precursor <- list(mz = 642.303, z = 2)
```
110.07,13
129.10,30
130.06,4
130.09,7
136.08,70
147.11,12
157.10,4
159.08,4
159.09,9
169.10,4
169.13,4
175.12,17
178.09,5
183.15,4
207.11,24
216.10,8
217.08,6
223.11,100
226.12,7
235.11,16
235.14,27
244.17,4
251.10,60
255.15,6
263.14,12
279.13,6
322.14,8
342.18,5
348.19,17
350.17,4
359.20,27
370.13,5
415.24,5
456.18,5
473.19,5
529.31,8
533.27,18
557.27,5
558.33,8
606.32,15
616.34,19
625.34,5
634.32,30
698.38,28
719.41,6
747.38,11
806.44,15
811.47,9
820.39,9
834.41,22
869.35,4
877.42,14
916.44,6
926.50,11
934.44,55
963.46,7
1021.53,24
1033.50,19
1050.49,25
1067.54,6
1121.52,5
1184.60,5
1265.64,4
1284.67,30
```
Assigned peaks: 147.11 = y(1) +K | 348.19 = y(4) +GGS | 533.27 = y(6) +GQ | 634.32 = y(7) +T | 820.39 = y(8) +W | 877.42 = y(9) +G | 934.44 = y(10) +G | 1033.50 = y(11) +V | 251.10 = b(2) +SY | 350.17 = b(3) +V | 129.10 = y(1)-H2O | 130.09 = y(1)-NH3 | 223.11 = a(2) | 157.10 = int. VG | 159.08 = int. TG | 235.14 = int. YV-CO | 263.14 = int. YV | 136.08 = immonium Y | 159.09 = immonium W
Likeliest peptide: SYVGGWTGQGGSK - 99%
Modified residues: none | Molecular formula: C56H82N16O19 | Source protein: ATP-dependent 6-phosphofructokinase, muscle type (Pfkm, P47857) | Residues: 454-466 | Species: Mus musculus | Precursor neutral mass: 1282.591 Da | Peptide ends: one end was not made by the enzyme

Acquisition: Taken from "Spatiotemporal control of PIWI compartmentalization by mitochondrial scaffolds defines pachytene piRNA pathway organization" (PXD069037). Organism(s): Mus musculus. Conditions of this sample: material: testis; genotype: wild type; time: adult; extract: immunoprecipitate. Enzyme: trypsin. Acquisition instrument: Q Exactive. The peak lists were processed by MaxQuant, which moves fragments of known charge to their 1+ m/z.